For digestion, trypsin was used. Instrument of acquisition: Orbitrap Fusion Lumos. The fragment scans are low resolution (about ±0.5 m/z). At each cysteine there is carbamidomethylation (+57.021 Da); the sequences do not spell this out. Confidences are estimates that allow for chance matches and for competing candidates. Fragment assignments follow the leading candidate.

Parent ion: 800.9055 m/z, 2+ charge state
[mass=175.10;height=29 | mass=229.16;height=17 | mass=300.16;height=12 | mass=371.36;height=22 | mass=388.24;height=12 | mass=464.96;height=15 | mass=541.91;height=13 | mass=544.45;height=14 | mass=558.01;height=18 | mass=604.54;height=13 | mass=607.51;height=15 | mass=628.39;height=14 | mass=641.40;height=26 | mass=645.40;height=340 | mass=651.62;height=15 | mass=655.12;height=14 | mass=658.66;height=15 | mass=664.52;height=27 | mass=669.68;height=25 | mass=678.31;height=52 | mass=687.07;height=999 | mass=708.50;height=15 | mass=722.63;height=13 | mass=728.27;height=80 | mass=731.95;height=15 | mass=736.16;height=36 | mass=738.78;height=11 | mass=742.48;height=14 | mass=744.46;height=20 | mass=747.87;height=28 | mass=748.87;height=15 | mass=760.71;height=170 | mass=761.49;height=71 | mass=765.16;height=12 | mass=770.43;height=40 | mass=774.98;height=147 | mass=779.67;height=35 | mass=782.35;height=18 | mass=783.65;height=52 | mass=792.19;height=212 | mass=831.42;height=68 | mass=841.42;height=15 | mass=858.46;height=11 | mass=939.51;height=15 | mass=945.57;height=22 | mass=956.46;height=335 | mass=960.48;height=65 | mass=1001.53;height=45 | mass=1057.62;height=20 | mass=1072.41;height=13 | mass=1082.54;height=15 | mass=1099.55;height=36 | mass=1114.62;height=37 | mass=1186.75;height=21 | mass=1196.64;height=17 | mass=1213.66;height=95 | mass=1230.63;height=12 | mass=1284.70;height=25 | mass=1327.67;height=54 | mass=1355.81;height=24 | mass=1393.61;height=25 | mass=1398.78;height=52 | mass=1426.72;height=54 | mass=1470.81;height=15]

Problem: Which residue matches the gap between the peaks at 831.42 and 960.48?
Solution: With a residue mass of 129.04, glutamate (E) matches the gap of 129.06.

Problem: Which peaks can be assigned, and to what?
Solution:
- y1 +R, 175.10
- y3 +NV, 388.24
- y6 +TGV, 645.40
- y8 +AD, 831.42
- y9 +E, 960.48
- y13^2, 687.07
- y14^2 +D, 744.46
- b6, 641.40
- b7 +E, 770.43
- b8 +A, 841.42
- b9 +D, 956.46
- b11 +TG, 1114.62
- b12 +V, 1213.66
- b13 +N, 1327.67
- b13^2, 664.52
- b14 +V, 1426.72
- y10-17, 1099.55
- y12-17, 1284.70
- y13-17, 1355.81
- a14, 1398.78
- p-18^2, 792.19

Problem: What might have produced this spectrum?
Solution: IDAANREADTGVNVR (confidence 0.99)

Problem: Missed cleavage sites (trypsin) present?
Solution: 1 found, after R6.

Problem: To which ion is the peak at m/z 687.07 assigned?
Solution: The ion y13^2 gives the peak at m/z 687.07; it corresponds to the last 13 residues (AANREADTGVNVR), charge 2+.

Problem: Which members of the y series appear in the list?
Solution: y1, y3, y6, y8, y9, y13 and y14.